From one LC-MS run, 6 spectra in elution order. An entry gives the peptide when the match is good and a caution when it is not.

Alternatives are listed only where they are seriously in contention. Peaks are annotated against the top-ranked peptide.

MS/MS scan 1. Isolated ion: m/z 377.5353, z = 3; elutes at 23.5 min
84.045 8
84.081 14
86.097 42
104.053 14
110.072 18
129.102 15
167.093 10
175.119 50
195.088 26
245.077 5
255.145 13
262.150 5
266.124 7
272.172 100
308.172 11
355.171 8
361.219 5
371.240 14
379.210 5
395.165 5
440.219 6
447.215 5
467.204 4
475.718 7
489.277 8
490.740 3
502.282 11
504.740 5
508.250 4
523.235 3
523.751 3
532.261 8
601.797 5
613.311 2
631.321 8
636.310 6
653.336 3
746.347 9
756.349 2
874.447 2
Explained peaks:
84.045 → Imm-E-H2O
86.097 → Imm-L/I
175.119 → y1
262.150 → y2
756.349 → b8
Putative IDs:
1) SAETPGRGISR	low, 60%
2) QRDLEGAVSR	very low, 15%
3) none of these	very low, 25%
Likely interfering peptide: LGHAEQKDEMVPR [z=4] - y2 272.172, b3 308.172, y3 371.240, b4 379.210, y4 502.282, b5 508.250, y5 631.321, b6 636.310, y6 746.347, y7 874.447

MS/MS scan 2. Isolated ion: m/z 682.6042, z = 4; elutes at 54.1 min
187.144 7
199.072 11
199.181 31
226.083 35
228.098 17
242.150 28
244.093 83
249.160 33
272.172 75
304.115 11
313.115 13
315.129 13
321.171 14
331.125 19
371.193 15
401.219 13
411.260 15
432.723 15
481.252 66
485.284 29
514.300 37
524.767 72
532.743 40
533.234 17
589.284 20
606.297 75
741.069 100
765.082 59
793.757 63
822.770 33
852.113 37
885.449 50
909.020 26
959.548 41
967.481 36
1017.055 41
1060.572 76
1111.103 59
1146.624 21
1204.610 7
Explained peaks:
244.093 → b3-H2O
304.115 → int(TSD)
331.125 → b4-H2O
741.069 → y20^3
793.757 → y22^3
822.770 → y23^3
909.020 → y16^2
959.548 → y17^2
1017.055 → y18^2
1060.572 → y19^2
1111.103 → y20^2
1146.624 → y21^2
Putative IDs:
1) SSSSSATSDTAASTQRPLRNLVSYLK	fairly high, 90%
Backbone bonds with an ion: 8 of 25; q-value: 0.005; Protein match: RNA-binding protein 15 (Rbm15, Q0VBL3); Taxon: Mus musculus; Order taken from the database: A11-K26

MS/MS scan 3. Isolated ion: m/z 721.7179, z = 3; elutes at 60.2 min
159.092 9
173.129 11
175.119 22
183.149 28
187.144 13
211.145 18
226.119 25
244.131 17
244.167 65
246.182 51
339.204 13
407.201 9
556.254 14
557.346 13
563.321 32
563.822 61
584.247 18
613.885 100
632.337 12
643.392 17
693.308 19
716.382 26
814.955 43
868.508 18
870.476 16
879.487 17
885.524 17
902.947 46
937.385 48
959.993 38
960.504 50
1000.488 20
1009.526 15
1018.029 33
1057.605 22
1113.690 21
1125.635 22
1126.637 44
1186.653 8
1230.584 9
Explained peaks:
183.149 → int(LP-CO)
211.145 → int(LP)
226.119 → b2-H2O
244.131 → b2
246.182 → y2
557.346 → y10^2
613.885 → y11^2
643.392 → y6-NH3
814.955 → y15^2
870.476 → y16-NH3^2
885.524 → y8-H2O
902.947 → b16^2
937.385 → b8
960.504 → y17^2
1009.526 → y18-NH3^2
1018.029 → y18^2
1113.690 → y10
Putative IDs:
1) KDYQSEADLPIRSPFGIVK	fairly high, 90%
Backbone bonds with an ion: 7 of 18; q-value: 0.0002; Order taken from the database: Y3-Q4, S5-D8, P10-G16, V18-K19

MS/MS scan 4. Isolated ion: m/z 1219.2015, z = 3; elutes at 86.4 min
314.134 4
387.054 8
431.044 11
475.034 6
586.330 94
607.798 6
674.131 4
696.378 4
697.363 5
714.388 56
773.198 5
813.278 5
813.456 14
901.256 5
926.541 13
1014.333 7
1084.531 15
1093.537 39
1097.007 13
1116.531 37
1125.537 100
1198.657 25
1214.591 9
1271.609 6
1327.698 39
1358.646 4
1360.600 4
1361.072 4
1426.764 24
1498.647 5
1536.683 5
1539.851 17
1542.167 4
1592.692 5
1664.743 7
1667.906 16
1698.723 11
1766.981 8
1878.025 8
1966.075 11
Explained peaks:
607.798 → y11^2
1214.591 → y11
1271.609 → y12
1358.646 → y13
1360.600 → y23^2
Putative IDs:
1) LFPDTSFQEDEDYRDFEYSGPPPSAMMNLEK	low, 60%
2) none of these	low, 40%

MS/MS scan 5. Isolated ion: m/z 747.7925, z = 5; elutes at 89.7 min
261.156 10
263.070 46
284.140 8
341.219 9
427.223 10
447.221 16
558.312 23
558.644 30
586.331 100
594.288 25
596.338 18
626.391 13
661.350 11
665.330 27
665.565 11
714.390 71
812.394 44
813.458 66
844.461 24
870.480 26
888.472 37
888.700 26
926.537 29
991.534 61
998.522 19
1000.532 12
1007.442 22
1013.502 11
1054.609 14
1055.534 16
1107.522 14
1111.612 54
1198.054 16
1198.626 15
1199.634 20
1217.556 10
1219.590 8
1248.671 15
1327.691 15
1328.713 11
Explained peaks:
991.534 → y16^2
1013.502 → b8
1111.612 → y9
1199.634 → y20^2
1248.671 → y10
Putative IDs:
1) LQKEVDNWNPLTDTVPIHSWIHPWLPLMQAR	low, 60%
2) none of these	low, 40%

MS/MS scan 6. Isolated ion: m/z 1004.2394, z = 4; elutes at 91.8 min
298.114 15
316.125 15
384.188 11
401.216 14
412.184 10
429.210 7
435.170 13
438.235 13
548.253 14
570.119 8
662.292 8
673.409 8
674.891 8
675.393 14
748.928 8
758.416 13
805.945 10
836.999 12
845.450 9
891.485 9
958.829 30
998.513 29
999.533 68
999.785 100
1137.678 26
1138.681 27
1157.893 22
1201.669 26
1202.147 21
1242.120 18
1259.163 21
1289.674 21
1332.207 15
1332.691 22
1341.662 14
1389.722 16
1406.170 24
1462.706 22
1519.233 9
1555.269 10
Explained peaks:
298.114 → b4-H2O
316.125 → b4
401.216 → a5
412.184 → b5-NH3
429.210 → b5
438.235 → y3
1157.893 → y29^3
1341.662 → y22^2
1406.170 → y23^2
1462.706 → y24^2
1519.233 → y25^2
Putative IDs:
1) NGSGINPYCALIEEAYGLDKIEFLQSHENQEIYQK	low, 60%
2) none of these	low, 40%

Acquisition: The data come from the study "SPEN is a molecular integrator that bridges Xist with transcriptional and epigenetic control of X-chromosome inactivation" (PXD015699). Sample organism: Mus musculus. Sample conditions: material: nuclear extract; extract: GFP-trap immunoprecipitate. Enzymatic digestion was performed using trypsin. These are HCD spectra acquired on Q Exactive HF-X.